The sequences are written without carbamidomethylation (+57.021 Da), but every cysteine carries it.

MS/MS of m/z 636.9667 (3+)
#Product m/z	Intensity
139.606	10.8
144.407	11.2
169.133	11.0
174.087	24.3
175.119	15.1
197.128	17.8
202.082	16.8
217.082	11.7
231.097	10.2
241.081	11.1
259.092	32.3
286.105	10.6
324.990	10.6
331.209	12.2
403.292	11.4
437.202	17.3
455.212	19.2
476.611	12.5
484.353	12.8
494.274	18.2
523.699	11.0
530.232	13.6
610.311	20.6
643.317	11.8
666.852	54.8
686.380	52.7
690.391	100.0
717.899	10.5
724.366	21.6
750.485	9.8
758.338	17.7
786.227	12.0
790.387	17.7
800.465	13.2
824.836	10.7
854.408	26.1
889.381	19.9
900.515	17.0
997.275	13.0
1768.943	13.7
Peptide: NSEMDIGNRSDPVYVGR
Confidence in the match: near certain
Other possibilities: none found
PTMs: none; Precursor error: -0.7 ppm; Share of listed intensity explained: 46%; Source protein: protein-glutamine gamma-glutamyltransferase (tgm2l, A0A671VEC6); Location: 267-283; Stretches of unproven order: N1-S2, E3-M4, G7-D11, P12-V13, V15-G16
Annotated peaks: {"169.13": "int PV-28", "174.09": "a2", "175.12": "y1", "197.13": "int PV", "202.08": "b2", "217.08": "int SE", "331.21": "y3", "494.27": "y4", "610.31": "y11^2", "666.85": "y12^2", "690.39": "y6", "724.37": "y13^2", "854.41": "y15^2"}

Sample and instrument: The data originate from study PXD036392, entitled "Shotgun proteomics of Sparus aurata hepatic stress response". Sample: Sparus aurata. The sample: material: liver; trial: net handling; time: 45 days. Peptides were produced with trypsin as the protease. Instrument for these spectra: Q Exactive.